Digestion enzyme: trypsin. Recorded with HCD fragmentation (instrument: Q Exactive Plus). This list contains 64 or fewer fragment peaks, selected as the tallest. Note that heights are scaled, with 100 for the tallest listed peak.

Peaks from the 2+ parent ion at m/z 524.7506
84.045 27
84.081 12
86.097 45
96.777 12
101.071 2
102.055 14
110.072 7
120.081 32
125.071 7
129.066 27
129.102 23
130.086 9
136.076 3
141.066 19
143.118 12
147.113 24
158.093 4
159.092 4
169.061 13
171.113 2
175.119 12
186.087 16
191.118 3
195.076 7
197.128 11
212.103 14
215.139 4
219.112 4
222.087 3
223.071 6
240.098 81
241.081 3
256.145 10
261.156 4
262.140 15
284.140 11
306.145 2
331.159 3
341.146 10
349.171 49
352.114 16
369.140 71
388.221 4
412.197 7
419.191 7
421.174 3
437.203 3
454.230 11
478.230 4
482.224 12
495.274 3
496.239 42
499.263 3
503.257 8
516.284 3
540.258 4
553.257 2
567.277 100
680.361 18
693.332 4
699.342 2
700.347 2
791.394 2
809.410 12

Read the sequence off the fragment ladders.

The neutral mass is 1047.487 Da for the 2+ precursor at m/z 524.7506.

Here is the y series, read from the C-terminus and starting from water plus a proton (19.018):
y1 147.113: +128.095 = K
y2 262.140: +115.027 = D
y3 349.171: +87.031 = S
y4 496.239: +147.068 = F
y5 567.277: +71.038 = A
y6 680.361: +113.084 = L/I
y7 809.410: +129.049 = E
From the final y ion to the whole peptide (MH+): 239.08 = unidentified residues

We read the b series from the N-terminus, starting from a proton (1.007):
b(n) 240.098: +239.091 = unidentified residues
b(n) 369.140: +129.042 = E
b(n) 482.224: +113.084 = L/I
b(n) 553.257: +71.033 = A

From these steps alone: (239.091 Da)ELAFSDK. L is written for L/I.

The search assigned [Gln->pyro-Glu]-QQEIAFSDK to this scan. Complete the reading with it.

239.091 = [Gln->pyro-Glu]-QQ (calculated 239.091)
The whole peptide comes to 1047.487 Da, against 1047.487 measured.

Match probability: 99%
Peak assignments: 84.05 is a1, 84.08 is imm(K-NH3), 86.10 is imm(L/I), 101.07 is imm(Q), 102.06 is imm(E), 120.08 is imm(F), 129.10 is y1-H2O, 130.09 is y1-NH3, 147.11 is y1, 191.12 is internal-AF-CO, 212.10 is a2, 219.11 is internal-AF, 222.09 is b2-H2O, 223.07 is b2-NH3, 240.10 is b2, 262.14 is y2, 284.14 is y5^2+, 306.15 is internal-AFS, 331.16 is y3-H2O, 341.15 is a3, 349.17 is y3, 352.11 is b3-NH3, 369.14 is b3, 421.17 is internal-AFSD, 454.23 is a4, 478.23 is y4-H2O, 482.22 is b4, 496.24 is y4, 553.26 is b5, 567.28 is y5, 680.36 is y6, 791.39 is y7-H2O, 809.41 is y7